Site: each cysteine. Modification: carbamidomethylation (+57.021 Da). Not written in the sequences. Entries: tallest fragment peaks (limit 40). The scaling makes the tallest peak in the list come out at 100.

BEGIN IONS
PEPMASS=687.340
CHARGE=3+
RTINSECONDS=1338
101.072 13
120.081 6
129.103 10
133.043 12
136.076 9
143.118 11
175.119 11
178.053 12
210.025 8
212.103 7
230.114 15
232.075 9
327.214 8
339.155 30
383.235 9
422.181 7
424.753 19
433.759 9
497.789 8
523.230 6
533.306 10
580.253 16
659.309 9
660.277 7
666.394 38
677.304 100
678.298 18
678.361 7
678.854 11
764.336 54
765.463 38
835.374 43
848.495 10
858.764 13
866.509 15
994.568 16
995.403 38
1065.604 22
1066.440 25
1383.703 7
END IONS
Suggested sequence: AVRPIEVTQACASPGTSCR (confident)
PTMs: only the fixed ones
Calculated monoisotopic mass: 2058.9939 Da
Bonds covered: 13 of 18
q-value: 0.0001
Protein match: Kallikrein-14 (KLK14, Q9P0G3)
Position in protein: 142-160
Observed mass: 2058.998 Da
Order taken from the database: A1-R3, P4-E6, S17-C18
What each peak is:
677.304  y6
764.336  y7
835.374  y8
765.463  b7
995.403  y9
666.394  b6
339.155  y6(2+)
1066.440  y10
1065.604  b10
424.753  b8-H2O(2+)
994.568  b9
580.253  y5
230.114  TQ internal
866.509  b8
101.072  Imm-Q
133.043  Imm-C(cam)
175.119  y1
143.118  a2
848.495  b8-H2O
533.306  b10(2+)
383.235  b7(2+)
433.759  b8(2+)
232.075  AC internal
327.214  b3
497.789  b9(2+)
660.277  y6-NH3
422.181  y3
212.103  TQ-H2O internal
1383.703  b13
523.230  y4

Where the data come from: Sample organism: Homo sapiens. The proteins underwent trypsin digestion. Which instrument? Q Exactive.